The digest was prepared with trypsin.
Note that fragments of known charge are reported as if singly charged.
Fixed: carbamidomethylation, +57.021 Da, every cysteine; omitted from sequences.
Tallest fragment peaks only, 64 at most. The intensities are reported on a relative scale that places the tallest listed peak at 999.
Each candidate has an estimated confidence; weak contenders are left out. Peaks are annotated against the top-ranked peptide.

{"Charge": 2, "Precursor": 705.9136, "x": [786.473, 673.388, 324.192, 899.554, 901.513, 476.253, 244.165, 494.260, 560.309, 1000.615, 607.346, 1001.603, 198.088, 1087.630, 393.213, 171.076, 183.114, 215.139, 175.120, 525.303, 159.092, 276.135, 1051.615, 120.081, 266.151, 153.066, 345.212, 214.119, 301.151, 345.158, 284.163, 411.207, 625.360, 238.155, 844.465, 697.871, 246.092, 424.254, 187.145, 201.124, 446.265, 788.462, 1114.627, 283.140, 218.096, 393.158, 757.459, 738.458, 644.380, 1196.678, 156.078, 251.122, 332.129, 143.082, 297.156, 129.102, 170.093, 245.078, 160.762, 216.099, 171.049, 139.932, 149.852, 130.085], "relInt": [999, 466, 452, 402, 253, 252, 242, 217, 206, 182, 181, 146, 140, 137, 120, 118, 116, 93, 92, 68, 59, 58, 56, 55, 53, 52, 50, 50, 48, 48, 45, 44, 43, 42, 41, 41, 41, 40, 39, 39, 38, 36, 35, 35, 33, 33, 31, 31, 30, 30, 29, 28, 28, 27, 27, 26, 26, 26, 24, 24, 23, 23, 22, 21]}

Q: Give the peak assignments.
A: 244.17: y2, 345.21: y3, 446.27: y4, 560.31: y5, 673.39: y6, 786.47: y7, 899.55: y8, 1000.62: y9, 1087.63: y10, 324.19: b3, 625.36: b6, 129.10: y1-H2O, 130.09: y1-NH3, 393.21: b4-H2O, 494.26: b5-H2O, 607.35: b6-H2O, 183.11: a2, 187.15: int TI-CO, 198.09: int NT-H2O, 201.12: int LS, 215.14: int TI, 216.10: int NT

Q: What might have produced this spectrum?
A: (pyro)-QVLSTIIINTTPK
Probability correct: 99%
Also possible: none close

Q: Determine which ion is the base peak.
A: At m/z 786.473: y7, corresponding to the last 7 residues (IINTTPK), charge 1+.